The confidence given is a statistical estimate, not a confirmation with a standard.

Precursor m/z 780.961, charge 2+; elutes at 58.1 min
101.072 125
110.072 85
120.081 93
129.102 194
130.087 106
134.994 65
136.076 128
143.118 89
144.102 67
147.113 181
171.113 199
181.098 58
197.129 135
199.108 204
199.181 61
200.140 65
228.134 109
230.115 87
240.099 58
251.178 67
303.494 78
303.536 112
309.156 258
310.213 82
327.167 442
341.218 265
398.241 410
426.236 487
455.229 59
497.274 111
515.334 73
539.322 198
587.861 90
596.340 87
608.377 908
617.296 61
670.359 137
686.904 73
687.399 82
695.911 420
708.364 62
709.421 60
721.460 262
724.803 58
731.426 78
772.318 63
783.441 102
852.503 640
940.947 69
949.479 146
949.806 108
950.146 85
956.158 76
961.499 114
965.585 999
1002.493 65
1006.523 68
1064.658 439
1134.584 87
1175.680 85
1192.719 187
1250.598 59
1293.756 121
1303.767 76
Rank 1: VAPTQVIMIPIGPPK
Confidence: 99%
Next best: none
Chemical formula: C73H125N17O18S; Explained intensity: 76%; Measured neutral mass: 1559.907 Da; Stretches of unproven order: P10-I11
Labelled peaks: 147.113 (y1), 341.218 (y3), 398.241 (y4), 608.377 (y6), 721.460 (y7), 852.503 (y8), 965.585 (y9), 1064.658 (y10), 1192.719 (y11), 1293.756 (y12), 695.911 (y13^2), 731.426 (y14^2), 171.113 (b2), 497.274 (b5), 596.340 (b6), 709.421 (b7), 129.102 (y1-H2O), 130.087 (y1-NH3), 1175.680 (y11-NH3), 686.904 (y13-H2O^2), 687.399 (y13-NH3^2), 143.118 (a2), 181.098 (internal PT-H2O), 199.108 (internal PT), 200.140 (internal QV-CO), 228.134 (internal QV), 230.115 (internal TQ), 309.156 (internal PTQ-H2O), 327.167 (internal PTQ), 426.236 (internal PTQV), 539.322 (internal PTQVI), 670.359 (internal PTQVIM), 101.072 (imm(Q))

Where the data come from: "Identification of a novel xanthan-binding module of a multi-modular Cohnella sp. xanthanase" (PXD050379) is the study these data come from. This sample is of Cohnella sp. origin. The sample: strain: 56 VKM B-36720; genome: JAZDQE000000000; material: culture supernatant (secretome); extract: in-gel tryptic digest. The protein sample was treated with trypsin for digestion. MS2 spectra: HCD, acquired on Q Exactive HF.